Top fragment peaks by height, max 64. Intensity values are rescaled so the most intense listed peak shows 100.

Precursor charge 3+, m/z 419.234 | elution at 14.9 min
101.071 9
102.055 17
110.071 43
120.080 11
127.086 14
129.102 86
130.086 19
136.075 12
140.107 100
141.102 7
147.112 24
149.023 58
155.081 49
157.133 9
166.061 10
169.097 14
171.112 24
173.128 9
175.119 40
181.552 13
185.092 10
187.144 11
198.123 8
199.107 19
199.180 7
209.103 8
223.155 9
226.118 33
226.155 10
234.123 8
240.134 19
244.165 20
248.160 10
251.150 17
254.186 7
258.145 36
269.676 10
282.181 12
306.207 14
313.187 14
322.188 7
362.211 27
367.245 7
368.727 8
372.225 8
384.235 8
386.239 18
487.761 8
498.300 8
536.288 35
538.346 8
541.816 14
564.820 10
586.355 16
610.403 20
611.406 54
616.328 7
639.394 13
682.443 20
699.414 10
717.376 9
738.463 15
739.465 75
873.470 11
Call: K(+56.03)PTTEEKKPAA 0.35
Measured neutral mass: 1254.680 Da
Marked peaks: 258.145 [y3 +PAA]; 386.239 [y4 +K]; 873.470 [y8]; 487.761 [y9^2 +T]; 536.288 [y10^2 +P]; 282.181 [b2 +K(+56.03)P]; 240.134 [y3-H2O]; 313.187 [y6-H2O^2]; 157.133 [a1]; 254.186 [a2]; 102.055 [immonium E]

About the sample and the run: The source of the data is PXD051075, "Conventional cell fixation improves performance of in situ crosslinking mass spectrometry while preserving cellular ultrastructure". Organisms in this study: Escherichia coli and Homo sapiens. Sample conditions: strain: A549; material: cells; treatment: 4% formaldehyde fixation; dose: 1 mM labeling reagent; time: 30 min labeling; medium: Ham's F-12K with 10% FBS. Digestion was done with trypsin. Acquired on Orbitrap Eclipse with HCD.